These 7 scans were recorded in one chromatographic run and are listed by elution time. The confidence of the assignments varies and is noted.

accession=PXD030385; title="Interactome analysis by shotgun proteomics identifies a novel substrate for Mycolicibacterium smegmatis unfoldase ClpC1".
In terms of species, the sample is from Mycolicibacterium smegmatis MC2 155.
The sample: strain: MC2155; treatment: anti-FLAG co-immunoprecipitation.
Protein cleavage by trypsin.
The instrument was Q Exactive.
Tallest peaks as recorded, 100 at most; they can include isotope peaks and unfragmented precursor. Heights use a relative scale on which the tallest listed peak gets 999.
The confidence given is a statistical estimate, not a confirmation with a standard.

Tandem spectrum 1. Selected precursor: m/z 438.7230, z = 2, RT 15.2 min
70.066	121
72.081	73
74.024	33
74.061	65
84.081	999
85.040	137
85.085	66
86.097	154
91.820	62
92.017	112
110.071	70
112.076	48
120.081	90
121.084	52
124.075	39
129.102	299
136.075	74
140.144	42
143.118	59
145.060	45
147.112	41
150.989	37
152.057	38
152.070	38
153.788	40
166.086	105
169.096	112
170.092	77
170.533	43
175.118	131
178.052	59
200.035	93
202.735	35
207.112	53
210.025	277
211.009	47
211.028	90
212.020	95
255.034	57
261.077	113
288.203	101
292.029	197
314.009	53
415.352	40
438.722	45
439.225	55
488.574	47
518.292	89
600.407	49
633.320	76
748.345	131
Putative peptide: KDDTELR - strong, 90%
Calculated monoisotopic mass: 875.4349 Da
Precursor mass error: -3.9 ppm
Explained intensity: 36%
Protein match: Glutamate binding protein (MSMEG_2727, A0QVX3)
Ions assigned: 74.061 is immonium T; 84.081 is immonium K-NH3; 85.085 is immonium K-NH3+i; 86.097 is immonium L/I; 175.118 is y1; 288.203 is y2; 438.722 is precursor(2+); 518.292 is y4; 633.320 is y5; 748.345 is y6

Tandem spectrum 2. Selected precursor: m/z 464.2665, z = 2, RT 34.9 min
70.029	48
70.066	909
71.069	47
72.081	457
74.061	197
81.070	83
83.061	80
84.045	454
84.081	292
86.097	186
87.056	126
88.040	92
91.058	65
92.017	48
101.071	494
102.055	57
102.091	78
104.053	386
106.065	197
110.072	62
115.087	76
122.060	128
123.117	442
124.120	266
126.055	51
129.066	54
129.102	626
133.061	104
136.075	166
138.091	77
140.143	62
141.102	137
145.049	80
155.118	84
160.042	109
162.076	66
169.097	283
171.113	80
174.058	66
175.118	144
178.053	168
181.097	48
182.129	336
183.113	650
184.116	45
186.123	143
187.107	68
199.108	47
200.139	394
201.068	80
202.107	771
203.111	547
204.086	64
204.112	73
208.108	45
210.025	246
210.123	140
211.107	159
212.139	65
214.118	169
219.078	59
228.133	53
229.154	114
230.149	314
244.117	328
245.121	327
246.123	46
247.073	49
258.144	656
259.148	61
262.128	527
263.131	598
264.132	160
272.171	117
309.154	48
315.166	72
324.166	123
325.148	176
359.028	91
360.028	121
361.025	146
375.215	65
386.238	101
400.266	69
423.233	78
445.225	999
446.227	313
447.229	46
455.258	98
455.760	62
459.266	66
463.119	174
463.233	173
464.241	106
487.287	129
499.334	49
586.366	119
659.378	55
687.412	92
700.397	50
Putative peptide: QVNVTKPAA - very strong, 99%
Calculated monoisotopic mass: 926.5185 Da
Precursor mass error: -0.1 ppm
Explained intensity: 29%
Protein match: Lipoarabinomannan carrier protein LprG (lprG, A0QWU8)
Ions assigned: 70.066 is immonium P; 71.069 is immonium P+i; 72.081 is immonium V; 74.061 is immonium T; 84.045 is immonium Q-NH3; 84.081 is immonium K-NH3; 87.056 is immonium N; 101.071 is a1; 200.139 is a2; 210.123 is b2-H2O; 211.107 is b2-NH3; 228.133 is b2; 258.144 is y3; 259.148 is y3+i; 315.166 is NVT internal; 324.166 is b3-H2O; 325.148 is b3-NH3; 375.215 is b7-H2O(2+); 386.238 is y4; 423.233 is b4-H2O; 455.258 is precursor-H2O(2+); 455.760 is precursor-H2O(2+)+i; 487.287 is y5; 700.397 is y7

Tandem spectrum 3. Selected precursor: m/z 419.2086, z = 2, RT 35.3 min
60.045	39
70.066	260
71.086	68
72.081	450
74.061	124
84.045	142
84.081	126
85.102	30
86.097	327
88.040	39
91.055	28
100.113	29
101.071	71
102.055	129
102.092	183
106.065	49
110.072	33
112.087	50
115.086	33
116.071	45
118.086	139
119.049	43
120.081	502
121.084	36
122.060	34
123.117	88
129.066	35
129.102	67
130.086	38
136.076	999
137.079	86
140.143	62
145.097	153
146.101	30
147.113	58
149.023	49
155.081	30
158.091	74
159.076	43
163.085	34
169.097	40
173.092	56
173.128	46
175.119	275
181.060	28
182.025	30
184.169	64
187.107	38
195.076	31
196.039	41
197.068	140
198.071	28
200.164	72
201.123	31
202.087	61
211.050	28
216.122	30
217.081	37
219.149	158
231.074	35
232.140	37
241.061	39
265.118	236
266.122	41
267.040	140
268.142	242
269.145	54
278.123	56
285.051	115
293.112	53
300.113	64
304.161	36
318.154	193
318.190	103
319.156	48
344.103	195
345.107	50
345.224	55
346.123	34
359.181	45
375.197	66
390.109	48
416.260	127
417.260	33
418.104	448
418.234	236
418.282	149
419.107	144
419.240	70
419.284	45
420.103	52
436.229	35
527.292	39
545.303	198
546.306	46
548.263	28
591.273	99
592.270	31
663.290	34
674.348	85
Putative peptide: YEEAGIR - strong, 95%
Calculated monoisotopic mass: 836.4028 Da
Precursor mass error: -0.2 ppm
Explained intensity: 30%
Protein match: Acetaldehyde dehydrogenase 2 (mhpF, A0R4S7)
Ions assigned: 84.045 is immonium E-H2O; 86.097 is immonium L/I; 102.055 is immonium E; 112.087 is immonium R-NH3; 136.076 is immonium Y; 137.079 is immonium Y+i; 158.091 is y1-NH3; 175.119 is y1; 265.118 is a2; 266.122 is a2+i; 293.112 is b2; 345.224 is y3; 416.260 is y4; 417.260 is y4+i; 527.292 is y5-H2O; 545.303 is y5; 546.306 is y5+i; 663.290 is b6; 674.348 is y6

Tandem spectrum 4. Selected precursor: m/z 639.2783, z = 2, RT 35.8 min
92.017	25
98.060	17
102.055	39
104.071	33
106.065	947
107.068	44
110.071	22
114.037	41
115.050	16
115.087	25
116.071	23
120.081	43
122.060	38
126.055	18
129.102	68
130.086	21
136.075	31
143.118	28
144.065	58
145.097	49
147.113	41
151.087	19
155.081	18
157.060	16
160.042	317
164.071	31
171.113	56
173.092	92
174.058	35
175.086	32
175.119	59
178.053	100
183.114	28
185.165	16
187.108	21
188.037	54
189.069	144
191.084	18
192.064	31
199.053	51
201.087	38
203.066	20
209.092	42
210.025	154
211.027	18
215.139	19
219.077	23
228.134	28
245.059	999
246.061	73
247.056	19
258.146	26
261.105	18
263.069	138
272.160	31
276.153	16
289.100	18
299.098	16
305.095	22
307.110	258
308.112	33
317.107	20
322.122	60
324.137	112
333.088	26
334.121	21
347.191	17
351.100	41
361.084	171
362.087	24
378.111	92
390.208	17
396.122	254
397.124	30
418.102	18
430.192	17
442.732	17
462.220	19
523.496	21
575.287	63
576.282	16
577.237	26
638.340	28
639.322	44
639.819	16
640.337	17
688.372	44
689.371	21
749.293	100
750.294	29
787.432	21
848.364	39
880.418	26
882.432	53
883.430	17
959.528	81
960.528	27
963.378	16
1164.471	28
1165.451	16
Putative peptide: LGGSDVGDDDAEK - strong, 90%
Calculated monoisotopic mass: 1276.5419 Da
Precursor mass error: +0.1 ppm
Explained intensity: 9%
Protein match: Protein translocase subunit SecA 2 (secA2, A0QYG9)
Ions assigned: 102.055 is immonium E; 129.102 is y1-H2O; 130.086 is y1-NH3; 143.118 is a2; 147.113 is y1; 171.113 is b2; 228.134 is b3; 258.146 is y2-H2O; 276.153 is y2; 347.191 is y3; 430.192 is b5; 462.220 is y4; 577.237 is y5; 749.293 is y7; 750.294 is y7+i; 848.364 is y8; 963.378 is y9; 1164.471 is y12

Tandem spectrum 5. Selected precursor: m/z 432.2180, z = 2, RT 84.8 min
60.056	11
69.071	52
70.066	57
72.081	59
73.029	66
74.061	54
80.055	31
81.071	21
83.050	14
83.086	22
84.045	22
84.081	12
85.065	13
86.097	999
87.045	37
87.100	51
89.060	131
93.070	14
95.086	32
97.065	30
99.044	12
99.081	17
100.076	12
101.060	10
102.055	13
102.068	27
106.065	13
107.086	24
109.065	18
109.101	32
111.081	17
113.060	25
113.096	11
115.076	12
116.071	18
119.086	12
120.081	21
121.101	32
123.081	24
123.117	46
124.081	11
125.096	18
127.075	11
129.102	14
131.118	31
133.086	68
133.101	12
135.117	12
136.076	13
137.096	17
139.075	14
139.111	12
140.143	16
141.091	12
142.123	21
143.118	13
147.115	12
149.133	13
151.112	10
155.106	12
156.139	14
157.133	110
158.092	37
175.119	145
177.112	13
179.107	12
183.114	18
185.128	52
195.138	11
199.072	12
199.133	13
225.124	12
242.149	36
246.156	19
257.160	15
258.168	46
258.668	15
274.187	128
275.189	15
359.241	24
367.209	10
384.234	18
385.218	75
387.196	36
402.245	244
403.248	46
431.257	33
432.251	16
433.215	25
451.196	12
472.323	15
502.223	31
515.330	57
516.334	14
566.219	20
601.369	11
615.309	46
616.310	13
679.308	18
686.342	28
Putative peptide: M[+15.9949]DEILAR - strong, 95%
Calculated monoisotopic mass: 862.4219 Da
Precursor mass error: -0.5 ppm
Explained intensity: 34%
Ions assigned: 84.045 is immonium E-H2O; 86.097 is immonium L/I; 87.100 is immonium L/I+i; 102.055 is immonium E; 158.092 is y1-NH3; 175.119 is y1; 199.072 is b2-CH4SO; 246.156 is y2; 359.241 is y3; 472.323 is y4; 601.369 is y5

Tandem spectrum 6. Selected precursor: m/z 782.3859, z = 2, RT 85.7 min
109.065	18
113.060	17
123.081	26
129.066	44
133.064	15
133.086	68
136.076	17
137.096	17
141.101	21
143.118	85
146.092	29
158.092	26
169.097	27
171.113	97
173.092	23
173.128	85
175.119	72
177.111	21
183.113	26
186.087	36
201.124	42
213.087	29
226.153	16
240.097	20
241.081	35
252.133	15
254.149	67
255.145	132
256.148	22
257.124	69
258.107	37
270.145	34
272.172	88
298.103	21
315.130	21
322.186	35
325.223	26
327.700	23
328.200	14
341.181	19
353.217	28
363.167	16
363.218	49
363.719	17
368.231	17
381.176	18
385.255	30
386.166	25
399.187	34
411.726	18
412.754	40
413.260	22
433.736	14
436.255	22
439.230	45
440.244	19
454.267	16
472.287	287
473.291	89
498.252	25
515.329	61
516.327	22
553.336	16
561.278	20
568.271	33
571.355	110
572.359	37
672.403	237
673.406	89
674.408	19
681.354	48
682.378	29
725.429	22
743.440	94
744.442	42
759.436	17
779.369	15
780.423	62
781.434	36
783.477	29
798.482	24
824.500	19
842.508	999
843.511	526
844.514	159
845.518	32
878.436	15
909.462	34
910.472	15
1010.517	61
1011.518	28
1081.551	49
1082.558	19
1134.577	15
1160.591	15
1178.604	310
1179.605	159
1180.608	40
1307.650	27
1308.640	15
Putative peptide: AGQEPATEVLEYTR - very strong, 99%
Calculated monoisotopic mass: 1562.7577 Da
Precursor mass error: -0.3 ppm
Explained intensity: 23%
Protein match: GntR-family transcriptional regulator (MSMEI_4541, I7FHZ3)
Ions assigned: 129.066 is b2; 136.076 is immonium Y; 158.092 is y1-NH3; 175.119 is y1; 240.097 is b3-NH3; 252.133 is PAT-H2O internal; 257.124 is b3; 270.145 is PAT internal; 315.130 is GQE internal; 386.166 is b4; 399.187 is EPAT internal; 439.230 is y3; 498.252 is PATEV internal; 568.271 is y4; 681.354 is y5; 780.423 is y6; 909.462 is y7; 910.472 is y7+i; 1010.517 is y8; 1011.518 is y8+i; 1081.551 is y9; 1082.558 is y9+i; 1160.591 is y10-H2O; 1178.604 is y10; 1179.605 is y10+i; 1180.608 is y10+2i; 1307.650 is y11

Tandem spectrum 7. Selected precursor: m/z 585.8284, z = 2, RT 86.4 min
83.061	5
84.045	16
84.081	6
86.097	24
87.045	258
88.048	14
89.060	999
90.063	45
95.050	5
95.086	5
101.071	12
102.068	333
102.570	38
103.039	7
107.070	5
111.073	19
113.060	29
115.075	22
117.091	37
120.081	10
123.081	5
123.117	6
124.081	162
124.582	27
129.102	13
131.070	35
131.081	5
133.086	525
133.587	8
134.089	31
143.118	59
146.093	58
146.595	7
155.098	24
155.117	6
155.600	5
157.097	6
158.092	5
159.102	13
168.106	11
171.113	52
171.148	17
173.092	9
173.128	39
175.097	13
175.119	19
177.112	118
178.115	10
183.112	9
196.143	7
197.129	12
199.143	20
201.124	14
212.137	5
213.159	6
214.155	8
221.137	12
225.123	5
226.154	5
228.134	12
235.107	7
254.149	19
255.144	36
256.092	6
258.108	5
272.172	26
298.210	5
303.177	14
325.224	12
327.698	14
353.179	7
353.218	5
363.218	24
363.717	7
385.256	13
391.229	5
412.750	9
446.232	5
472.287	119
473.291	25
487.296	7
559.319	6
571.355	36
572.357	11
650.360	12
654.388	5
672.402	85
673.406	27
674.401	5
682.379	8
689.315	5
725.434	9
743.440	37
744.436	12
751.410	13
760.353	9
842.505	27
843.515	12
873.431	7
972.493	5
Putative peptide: QLQELLNNAK - weak, 60%
Ions assigned: 84.045 is immonium E-H2O; 84.081 is immonium K-NH3; 86.097 is immonium L/I; 101.071 is a1; 129.102 is y1-H2O; 201.124 is y2-NH3; 214.155 is a2; 225.123 is b2-NH3; 353.179 is b3-NH3; 446.232 is y4; 559.319 is y5; 672.402 is y6; 673.406 is y6+i; 725.434 is b6